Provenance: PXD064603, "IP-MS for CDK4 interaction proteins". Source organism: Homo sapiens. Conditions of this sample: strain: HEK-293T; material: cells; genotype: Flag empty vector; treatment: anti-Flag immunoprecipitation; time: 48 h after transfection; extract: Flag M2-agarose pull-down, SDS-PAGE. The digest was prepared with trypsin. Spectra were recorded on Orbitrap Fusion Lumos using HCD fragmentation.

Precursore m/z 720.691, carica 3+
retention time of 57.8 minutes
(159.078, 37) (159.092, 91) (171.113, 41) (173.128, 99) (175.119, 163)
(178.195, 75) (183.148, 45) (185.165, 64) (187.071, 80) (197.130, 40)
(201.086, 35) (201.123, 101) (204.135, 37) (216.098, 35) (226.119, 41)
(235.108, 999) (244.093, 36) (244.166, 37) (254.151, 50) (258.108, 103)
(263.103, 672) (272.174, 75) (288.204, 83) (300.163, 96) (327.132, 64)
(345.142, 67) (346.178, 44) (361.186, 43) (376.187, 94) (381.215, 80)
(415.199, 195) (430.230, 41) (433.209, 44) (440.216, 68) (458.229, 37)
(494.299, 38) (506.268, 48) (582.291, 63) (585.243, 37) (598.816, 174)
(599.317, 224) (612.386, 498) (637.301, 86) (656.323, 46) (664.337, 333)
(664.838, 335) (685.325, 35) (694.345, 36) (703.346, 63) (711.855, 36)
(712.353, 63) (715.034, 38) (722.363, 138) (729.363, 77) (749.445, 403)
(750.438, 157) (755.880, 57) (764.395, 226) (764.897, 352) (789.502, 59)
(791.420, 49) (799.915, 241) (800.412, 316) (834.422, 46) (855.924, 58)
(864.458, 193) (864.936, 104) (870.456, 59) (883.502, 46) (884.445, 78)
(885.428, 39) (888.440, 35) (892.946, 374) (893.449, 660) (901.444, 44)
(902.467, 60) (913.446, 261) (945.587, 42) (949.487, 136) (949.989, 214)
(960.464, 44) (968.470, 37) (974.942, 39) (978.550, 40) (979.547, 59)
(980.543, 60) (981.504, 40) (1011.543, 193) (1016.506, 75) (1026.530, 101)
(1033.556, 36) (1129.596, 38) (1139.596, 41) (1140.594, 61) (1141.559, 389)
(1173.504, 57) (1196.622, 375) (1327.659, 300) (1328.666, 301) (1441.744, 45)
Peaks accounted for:
159.078 AS internal
171.113 LG internal
173.128 SI-CO internal
175.119 y1
187.071 GE internal
201.086 EA internal
201.123 SI internal
235.108 a2
258.108 GEA internal
263.103 b2
288.204 y2
345.142 GEAS internal
376.187 b3
415.199 b4-H2O
433.209 b4
506.268 y8++
598.816 y10++
599.317 y10++ isotope
612.386 y5
664.337 y11++
664.838 y11++ isotope
712.353 y12-NH3++
749.445 y6
755.880 y13-NH3++
764.395 y13++
764.897 y13++ isotope
799.915 y14++
800.412 y14++ isotope
855.924 y15-NH3++
892.946 y16++
893.449 y16++ isotope
949.487 y17++
949.989 y17++ isotope
1011.543 y8
1139.596 y9
1196.622 y10
1327.659 y11
1328.666 y11 isotope
Best match: DFLGEASIMGQFDHPNIIR (prob. 0.99)
Elemental formula: C96H146N26O29S
Explained intensity: 68%
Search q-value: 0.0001
Source protein: Ephrin type-A receptor 3 (EPHA3, P29320)
Position in protein: 666-684
Precursor neutral mass: 2159.051 Da
Order not fixed by the main ion series: D1-F2, S7-I8, F12-D13, P15-I17